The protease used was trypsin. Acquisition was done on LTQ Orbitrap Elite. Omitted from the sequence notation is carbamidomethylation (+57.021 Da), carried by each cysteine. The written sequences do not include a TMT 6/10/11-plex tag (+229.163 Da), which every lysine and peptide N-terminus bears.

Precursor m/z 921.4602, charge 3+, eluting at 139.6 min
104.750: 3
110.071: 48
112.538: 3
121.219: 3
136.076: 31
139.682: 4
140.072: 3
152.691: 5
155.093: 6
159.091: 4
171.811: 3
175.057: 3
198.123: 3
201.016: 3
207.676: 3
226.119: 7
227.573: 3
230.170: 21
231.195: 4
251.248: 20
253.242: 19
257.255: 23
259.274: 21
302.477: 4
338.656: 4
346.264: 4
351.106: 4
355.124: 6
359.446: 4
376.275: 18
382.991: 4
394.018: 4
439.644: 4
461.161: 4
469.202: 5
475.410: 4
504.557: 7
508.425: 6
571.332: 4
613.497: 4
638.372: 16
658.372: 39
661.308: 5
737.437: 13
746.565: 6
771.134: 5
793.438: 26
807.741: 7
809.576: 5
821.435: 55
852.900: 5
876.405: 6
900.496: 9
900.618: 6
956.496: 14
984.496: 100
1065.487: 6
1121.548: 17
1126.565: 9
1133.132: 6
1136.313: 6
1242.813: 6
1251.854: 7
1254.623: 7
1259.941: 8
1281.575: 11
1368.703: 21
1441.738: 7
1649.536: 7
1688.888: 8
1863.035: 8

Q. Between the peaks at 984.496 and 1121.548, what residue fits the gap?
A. The interval measures 137.052 and matches histidine (H), residue mass 137.059.

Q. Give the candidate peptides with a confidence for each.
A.
- LSNNYYHCIPQQDYVFDK - secure

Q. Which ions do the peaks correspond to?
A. {"b6+": 984.496, "b5+": 821.435, "imm H": 110.071, "b4+": 658.372, "imm Y": 136.076, "a5+": 793.438, "y9+": 1368.703, "intact tag": 230.170, "y1+": 376.275, "b7+": 1121.548, "y3+": 638.372, "a6+": 956.496, "y4+": 737.437, "b8+": 1281.575, "y5+": 900.496, "y7-NH3+": 1126.565, "y8-NH3+": 1254.623, "internal PQ": 226.119, "internal PQQD": 469.202, "internal YHC": 461.161, "internal PQ-CO": 198.123}

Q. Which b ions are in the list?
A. b4, b5, b6, b7 and b8.

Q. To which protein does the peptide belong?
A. Poly [ADP-ribose] polymerase (MGAL_10B032600, A0A8B6CYA7), residues 1705 to 1722.